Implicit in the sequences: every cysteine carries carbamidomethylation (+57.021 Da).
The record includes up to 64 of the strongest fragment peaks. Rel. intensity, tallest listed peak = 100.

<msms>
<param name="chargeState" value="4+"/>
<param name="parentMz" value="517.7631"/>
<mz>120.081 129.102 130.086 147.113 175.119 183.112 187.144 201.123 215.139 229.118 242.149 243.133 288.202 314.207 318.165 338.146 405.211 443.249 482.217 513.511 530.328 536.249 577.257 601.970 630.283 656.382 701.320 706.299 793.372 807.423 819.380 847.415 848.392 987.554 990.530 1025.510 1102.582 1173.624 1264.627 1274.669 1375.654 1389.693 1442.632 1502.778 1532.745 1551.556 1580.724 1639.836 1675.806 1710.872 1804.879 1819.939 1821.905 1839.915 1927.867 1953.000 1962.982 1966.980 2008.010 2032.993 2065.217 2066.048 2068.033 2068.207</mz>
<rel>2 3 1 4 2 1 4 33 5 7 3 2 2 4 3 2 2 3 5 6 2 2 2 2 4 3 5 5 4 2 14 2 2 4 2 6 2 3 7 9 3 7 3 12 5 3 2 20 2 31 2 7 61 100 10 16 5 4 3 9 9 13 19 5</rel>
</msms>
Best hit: DLEAHIDTAN[Deamidated]KNREEAIK
P(correct): 0.90
Not ruled out: DLEAHIDTANKN[Deamidated]REEAIK (0.05)
Positional isomers that this scan does not fully resolve.
Monoisotopic mass: 2067.0233 Da
Error: +0.0 ppm
Matched intensity: 66%
Bonds covered: 11 of 17
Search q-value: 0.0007
Protein: Myosin-9 (Myh9, Q8VDD5)
Explained peaks (first sequence):
mz,ion
129.102,y1-H2O
130.086,y1-NH3
147.113,y1
201.123,a2
215.139,int LE-CO
229.118,b2
243.133,int LE
314.207,y3-NH3
338.146,int EAH
443.249,y4-NH3
987.554,y8
1102.582,y9
1173.624,y10
1274.669,y11
1389.693,y12
1502.778,y13
1639.836,y14
1710.872,y15
1821.905,y16-H2O
1839.915,y16
1953.000,y17
2068.033,prec

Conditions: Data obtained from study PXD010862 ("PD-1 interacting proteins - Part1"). organism=Mus musculus. Sample conditions: material: CD4+ effector T cells; extract: Strep-Tactin affinity purification of PD-1 complexes. For digestion, trypsin was used. The instrument in this experiment was Orbitrap Fusion Lumos. Processing: isotope clusters collapsed and converted to charge 1; other peaks left as measured.